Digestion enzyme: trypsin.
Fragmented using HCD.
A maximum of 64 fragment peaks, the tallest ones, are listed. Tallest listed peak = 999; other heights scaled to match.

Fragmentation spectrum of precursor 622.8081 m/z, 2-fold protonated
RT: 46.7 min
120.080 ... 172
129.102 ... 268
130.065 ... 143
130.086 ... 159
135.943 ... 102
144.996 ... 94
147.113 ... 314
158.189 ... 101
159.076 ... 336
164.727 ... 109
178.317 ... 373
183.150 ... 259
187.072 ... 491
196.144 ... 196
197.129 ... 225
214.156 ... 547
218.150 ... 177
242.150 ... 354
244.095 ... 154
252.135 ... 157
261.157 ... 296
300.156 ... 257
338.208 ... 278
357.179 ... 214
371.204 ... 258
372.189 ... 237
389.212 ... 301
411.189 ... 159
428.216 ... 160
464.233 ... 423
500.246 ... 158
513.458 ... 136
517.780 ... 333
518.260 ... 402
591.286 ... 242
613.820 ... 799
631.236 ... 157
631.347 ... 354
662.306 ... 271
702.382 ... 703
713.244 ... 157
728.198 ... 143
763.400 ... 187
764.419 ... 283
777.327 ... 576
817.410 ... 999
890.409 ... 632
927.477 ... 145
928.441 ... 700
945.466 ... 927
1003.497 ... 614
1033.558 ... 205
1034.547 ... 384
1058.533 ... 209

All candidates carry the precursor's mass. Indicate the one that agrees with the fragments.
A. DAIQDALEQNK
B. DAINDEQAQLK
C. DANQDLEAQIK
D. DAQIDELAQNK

DAIQDALEQNK, choice A. Tally of matched b and y ions: 12 for A, 5 for B, 3 for C and 8 for D.

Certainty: confident, 99%
Matched peaks:
m/z 129.102: y1-H2O
m/z 130.086: y1-NH3
m/z 147.113: y1
m/z 159.076: a2
m/z 187.072: b2
m/z 214.156: internal-IQ-CO
m/z 242.150: internal-IQ
m/z 244.095: internal-QD
m/z 261.157: y2
m/z 300.156: b3
m/z 357.179: internal-IQD
m/z 371.204: y3-H2O
m/z 372.189: y3-NH3
m/z 389.212: y3
m/z 411.189: b4-NH3
m/z 428.216: b4
m/z 464.233: y8-H2O^2
m/z 500.246: y4-H2O
m/z 518.260: y4
m/z 631.347: y5
m/z 702.382: y6
m/z 817.410: y7
m/z 928.441: y8-NH3
m/z 945.466: y8
m/z 1058.533: y9